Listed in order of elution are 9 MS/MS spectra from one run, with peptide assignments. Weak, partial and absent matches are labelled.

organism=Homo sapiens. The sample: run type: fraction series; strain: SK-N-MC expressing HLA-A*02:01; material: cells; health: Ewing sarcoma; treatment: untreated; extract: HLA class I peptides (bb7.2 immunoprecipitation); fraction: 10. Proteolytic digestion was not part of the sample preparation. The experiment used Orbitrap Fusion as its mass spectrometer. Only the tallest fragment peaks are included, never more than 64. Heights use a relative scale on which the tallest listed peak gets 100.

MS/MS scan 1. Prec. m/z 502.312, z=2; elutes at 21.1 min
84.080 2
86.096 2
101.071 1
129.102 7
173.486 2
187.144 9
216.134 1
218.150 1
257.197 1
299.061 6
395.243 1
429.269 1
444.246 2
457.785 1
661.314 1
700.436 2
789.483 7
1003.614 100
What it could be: {"TLDSKLKKA": "high"}
Intensity explained: 84%
Peak labels: 84.08 (immonium K-NH3) | 86.10 (immonium L/I) | 187.14 (a2) | 218.15 (y2) | 395.24 (y7++) | 457.79 (b8++) | 789.48 (y7) | 1003.61 (precursor)

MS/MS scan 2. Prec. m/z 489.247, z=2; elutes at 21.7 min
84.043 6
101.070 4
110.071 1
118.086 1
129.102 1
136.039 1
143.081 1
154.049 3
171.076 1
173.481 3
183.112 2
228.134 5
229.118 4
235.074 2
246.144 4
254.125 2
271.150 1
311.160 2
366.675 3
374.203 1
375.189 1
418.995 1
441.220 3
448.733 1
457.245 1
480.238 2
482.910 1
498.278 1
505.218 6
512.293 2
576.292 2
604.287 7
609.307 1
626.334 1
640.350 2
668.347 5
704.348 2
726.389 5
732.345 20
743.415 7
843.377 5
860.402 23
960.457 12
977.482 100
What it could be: {"SM[+15.9949]NRVQQV": "very high"}
Intensity explained: 85%
Peak labels: 84.04 (immonium Q-NH3) | 101.07 (immonium Q) | 118.09 (y1) | 171.08 (b2-CH4SO) | 228.13 (y2-H2O) | 229.12 (y2-NH3) | 235.07 (b2) | 246.14 (y2) | 366.68 (b6++) | 374.20 (y3) | 441.22 (b4-CH4SO) | 457.25 (precursor-CH4SO++) | 480.24 (precursor-H2O++) | 498.28 (int. NRVQ) | 505.22 (b4) | 512.29 (int. RVQQ) | 576.29 (a5) | 604.29 (b5) | 668.35 (b6-CH4SO) | 704.35 (a6) | 726.39 (y6-NH3) | 732.35 (b6) | 743.42 (y6) | 843.38 (b7-NH3) | 860.40 (b7) | 977.48 (precursor)

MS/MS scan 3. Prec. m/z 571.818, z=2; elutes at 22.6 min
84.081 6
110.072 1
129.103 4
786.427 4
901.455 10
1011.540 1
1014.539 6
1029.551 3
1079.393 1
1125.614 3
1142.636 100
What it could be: {"KIDNQRQQL": "very high"}
Intensity explained: 19%
Peak labels: 84.08 (immonium K-NH3) | 786.43 (y6) | 901.46 (y7) | 1011.54 (b8) | 1014.54 (y8)

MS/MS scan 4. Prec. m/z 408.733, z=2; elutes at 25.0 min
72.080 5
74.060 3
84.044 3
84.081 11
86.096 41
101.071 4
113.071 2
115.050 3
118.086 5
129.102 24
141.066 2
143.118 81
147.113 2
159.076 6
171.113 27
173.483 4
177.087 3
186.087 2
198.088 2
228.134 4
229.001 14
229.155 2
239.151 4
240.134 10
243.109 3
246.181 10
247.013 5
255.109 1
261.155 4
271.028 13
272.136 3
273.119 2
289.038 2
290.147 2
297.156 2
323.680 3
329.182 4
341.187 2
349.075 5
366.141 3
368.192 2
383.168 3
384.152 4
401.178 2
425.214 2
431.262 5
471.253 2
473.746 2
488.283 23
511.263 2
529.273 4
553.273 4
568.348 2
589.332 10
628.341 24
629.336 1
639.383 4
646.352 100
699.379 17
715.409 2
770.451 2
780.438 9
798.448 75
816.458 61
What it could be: {"GLGTGGQKV": "very high"}
Intensity explained: 69%
Peak labels: 72.08 (immonium V) | 74.06 (immonium T) | 84.04 (immonium Q-NH3) | 84.08 (immonium K-NH3) | 86.10 (immonium L/I) | 101.07 (immonium Q) | 115.05 (int. GG) | 118.09 (y1) | 141.07 (int. GT-H2O) | 143.12 (a2) | 159.08 (int. GT) | 171.11 (b2) | 186.09 (int. GQ) | 228.13 (b3) | 229.16 (y2-NH3) | 243.11 (int. GGQ) | 246.18 (y2) | 273.12 (int. GTGG) | 323.68 (y7++) | 329.18 (b4) | 341.19 (b8-H2O++) | 368.19 (b5-H2O) | 425.21 (b6-H2O) | 431.26 (y4) | 471.25 (y5-NH3) | 488.28 (y5) | 553.27 (b7-H2O) | 589.33 (y6) | 628.34 (y7-H2O) | 646.35 (y7) | 699.38 (b8) | 816.46 (precursor)

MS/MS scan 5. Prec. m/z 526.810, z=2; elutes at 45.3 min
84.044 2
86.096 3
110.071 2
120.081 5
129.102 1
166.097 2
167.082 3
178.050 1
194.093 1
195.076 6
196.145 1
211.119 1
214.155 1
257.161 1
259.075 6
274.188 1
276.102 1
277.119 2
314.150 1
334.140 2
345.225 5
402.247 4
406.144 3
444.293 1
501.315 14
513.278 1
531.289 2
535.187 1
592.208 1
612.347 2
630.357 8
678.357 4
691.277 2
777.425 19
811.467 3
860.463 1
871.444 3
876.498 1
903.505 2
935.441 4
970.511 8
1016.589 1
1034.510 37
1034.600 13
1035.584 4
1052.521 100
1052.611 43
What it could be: {"QLHSKVDLL": "low"}
Peak labels: 84.04 (immonium Q-NH3) | 86.10 (immonium L/I) | 110.07 (immonium H) | 214.16 (a2) | 811.47 (y7) | 903.51 (b8-H2O) | 1052.61 (precursor)

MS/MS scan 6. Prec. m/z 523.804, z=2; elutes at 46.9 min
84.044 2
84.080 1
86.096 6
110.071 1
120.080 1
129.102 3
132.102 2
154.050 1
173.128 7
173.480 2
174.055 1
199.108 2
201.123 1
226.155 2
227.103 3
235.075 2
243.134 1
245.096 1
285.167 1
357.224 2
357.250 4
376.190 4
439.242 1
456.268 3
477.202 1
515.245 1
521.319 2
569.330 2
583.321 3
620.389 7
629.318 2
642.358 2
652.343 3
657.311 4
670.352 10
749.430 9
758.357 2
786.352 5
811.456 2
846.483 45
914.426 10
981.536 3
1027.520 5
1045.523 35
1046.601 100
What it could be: {"SLPEVFRKA": "very high"}
Intensity explained: 60%
Peak labels: 84.04 (immonium E-H2O) | 84.08 (immonium K-NH3) | 86.10 (immonium L/I) | 120.08 (immonium F) | 173.13 (a2) | 201.12 (b2) | 357.22 (y3-NH3) | 521.32 (y4) | 620.39 (y5) | 749.43 (y6) | 846.48 (y7) | 1046.60 (precursor)

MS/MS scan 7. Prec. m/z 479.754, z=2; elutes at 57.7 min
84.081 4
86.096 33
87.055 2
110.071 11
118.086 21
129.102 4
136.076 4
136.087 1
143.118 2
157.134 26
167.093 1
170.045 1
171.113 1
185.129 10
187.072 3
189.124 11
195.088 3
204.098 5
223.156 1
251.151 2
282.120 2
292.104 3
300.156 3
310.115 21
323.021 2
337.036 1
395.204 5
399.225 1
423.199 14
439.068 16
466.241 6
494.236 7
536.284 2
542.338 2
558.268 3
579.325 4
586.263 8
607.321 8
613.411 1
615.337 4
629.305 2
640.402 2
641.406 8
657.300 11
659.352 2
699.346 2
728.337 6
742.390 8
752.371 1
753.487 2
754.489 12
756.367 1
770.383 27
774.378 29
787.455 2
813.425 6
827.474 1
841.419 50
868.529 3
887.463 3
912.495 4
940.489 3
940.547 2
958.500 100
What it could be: {"ALDGHLYAV": "very high"}
Intensity explained: 75%
Peak labels: 86.10 (immonium L/I) | 110.07 (immonium H) | 118.09 (y1) | 136.08 (immonium Y) | 157.13 (a2) | 167.09 (int. GH-CO) | 171.11 (y2-H2O) | 185.13 (b2) | 189.12 (y2) | 195.09 (int. GH) | 223.16 (int. HL-CO) | 251.15 (int. HL) | 300.16 (b3) | 310.12 (int. DGH) | 423.20 (int. LDGH) | 466.24 (a5) | 494.24 (b5) | 579.33 (a6) | 607.32 (b6) | 659.35 (y6) | 742.39 (a7) | 752.37 (b7-H2O) | 756.37 (y7-H2O) | 770.38 (b7) | 774.38 (y7) | 813.43 (a8) | 841.42 (b8) | 887.46 (y8) | 958.50 (precursor)

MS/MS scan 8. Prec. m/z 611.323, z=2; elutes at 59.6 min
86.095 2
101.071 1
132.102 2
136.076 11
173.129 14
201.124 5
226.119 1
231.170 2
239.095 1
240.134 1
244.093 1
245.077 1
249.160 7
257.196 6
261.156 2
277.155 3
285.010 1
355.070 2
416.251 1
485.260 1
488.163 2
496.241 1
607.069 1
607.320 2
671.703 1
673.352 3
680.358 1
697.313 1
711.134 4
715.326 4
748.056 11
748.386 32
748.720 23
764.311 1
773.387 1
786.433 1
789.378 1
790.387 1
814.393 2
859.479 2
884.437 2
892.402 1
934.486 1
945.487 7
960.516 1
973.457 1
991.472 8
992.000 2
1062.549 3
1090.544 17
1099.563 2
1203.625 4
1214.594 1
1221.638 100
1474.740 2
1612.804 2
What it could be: {"YLDENEKVVL": "very high"}
Intensity explained: 53%
Peak labels: 86.10 (immonium L/I) | 132.10 (y1) | 136.08 (immonium Y) | 231.17 (y2) | 249.16 (a2) | 277.16 (b2) | 488.16 (int. DENE) | 496.24 (b8++) | 764.31 (b6) | 892.40 (b7) | 945.49 (y8) | 973.46 (b8-H2O) | 991.47 (b8) | 1062.55 (a9) | 1090.54 (b9) | 1221.64 (precursor)

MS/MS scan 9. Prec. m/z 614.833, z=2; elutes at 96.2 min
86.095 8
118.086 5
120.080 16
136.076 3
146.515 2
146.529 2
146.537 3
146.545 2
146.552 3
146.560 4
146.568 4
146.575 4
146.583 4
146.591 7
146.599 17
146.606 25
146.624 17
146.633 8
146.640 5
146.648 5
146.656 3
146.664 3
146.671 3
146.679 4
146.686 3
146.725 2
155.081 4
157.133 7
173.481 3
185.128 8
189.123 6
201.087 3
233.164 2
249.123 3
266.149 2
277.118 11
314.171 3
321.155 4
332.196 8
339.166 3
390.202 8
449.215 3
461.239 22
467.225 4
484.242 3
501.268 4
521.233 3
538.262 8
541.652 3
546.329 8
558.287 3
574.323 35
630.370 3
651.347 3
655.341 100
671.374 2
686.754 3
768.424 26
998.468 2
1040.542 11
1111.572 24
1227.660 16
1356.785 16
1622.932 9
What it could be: {"ALFELPGPSQAV": "very high"}
Intensity explained: 61%
Peak labels: 86.10 (immonium L/I) | 118.09 (y1) | 120.08 (immonium F) | 155.08 (int. PG) | 157.13 (a2) | 185.13 (b2) | 189.12 (y2) | 249.12 (int. FE-CO) | 277.12 (int. FE) | 332.20 (b3) | 339.17 (int. PGPS) | 390.20 (int. LFE) | 461.24 (b4) | 467.23 (int. PGPSQ) | 484.24 (y5-NH3) | 501.27 (y5) | 538.26 (int. PGPSQA) | 546.33 (a5) | 558.29 (y6) | 574.32 (b5) | 655.34 (y7) | 671.37 (b6) | 768.42 (y8) | 1040.54 (b10) | 1111.57 (b11)